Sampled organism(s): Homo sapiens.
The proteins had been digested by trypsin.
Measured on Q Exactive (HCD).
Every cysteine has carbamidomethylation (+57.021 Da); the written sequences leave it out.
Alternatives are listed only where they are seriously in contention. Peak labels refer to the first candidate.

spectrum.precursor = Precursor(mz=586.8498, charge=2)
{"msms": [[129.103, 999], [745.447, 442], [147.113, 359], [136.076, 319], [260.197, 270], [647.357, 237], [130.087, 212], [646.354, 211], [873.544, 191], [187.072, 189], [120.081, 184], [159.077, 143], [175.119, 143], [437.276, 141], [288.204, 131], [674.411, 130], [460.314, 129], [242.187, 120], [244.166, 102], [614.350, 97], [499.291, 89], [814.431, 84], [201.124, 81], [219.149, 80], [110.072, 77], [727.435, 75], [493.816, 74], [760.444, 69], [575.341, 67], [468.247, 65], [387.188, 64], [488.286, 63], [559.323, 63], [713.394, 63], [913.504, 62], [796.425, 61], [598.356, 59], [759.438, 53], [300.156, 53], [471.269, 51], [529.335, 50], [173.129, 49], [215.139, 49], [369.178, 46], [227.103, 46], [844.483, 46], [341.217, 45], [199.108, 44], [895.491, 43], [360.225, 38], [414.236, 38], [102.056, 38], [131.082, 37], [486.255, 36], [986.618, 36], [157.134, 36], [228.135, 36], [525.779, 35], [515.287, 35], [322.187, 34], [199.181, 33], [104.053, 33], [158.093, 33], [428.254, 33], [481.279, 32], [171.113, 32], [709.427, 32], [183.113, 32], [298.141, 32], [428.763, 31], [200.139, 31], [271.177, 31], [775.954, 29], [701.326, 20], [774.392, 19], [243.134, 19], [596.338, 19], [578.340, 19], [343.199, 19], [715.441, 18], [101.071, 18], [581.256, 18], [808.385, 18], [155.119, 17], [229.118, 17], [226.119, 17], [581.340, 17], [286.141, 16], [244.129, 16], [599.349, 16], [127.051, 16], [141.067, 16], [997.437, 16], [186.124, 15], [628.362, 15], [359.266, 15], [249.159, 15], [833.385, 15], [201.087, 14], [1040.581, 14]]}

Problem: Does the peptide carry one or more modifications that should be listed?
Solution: No.

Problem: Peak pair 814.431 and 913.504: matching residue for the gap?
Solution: The gap is 99.073, which matches valine (V), residue mass 99.068.

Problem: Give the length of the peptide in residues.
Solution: Residues: 11.

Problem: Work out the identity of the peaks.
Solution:
mz,ion
129.103,y1-18
130.087,y1-17
147.113,y1
159.077,a2
171.113,AV internal
173.129,TV-28 internal
183.113,TV-18 internal
187.072,b2
200.139,KA internal
201.124,TV internal
242.187,y2-18
260.197,y2
286.141,AVD internal
300.156,b3
359.266,y3
387.188,AVDT internal
414.236,KAVD internal
428.254,b4
428.763,y8-17^2+
437.276,y8^2+
460.314,y4
481.279,b5-18
493.816,y9^2+
499.291,b5
529.335,y10^2+
575.341,y5
578.340,precursor-17^2+
598.356,b6
674.411,y6
713.394,b7
727.435,y7-18
745.447,y7
796.425,b8-18
814.431,b8
873.544,y8
895.491,b9-18
913.504,b9
986.618,y9

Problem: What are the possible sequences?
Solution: DALKAVDTVLK
Confidence: 99%
Further peaks fit a co-eluting peptide: VFDKDGNGYISAAELR, 3+, precursor 585.63. Ions: y1 175.119, y2 288.204, y4 488.286, y5 559.323, y6 646.354, y7 759.438, b8 833.385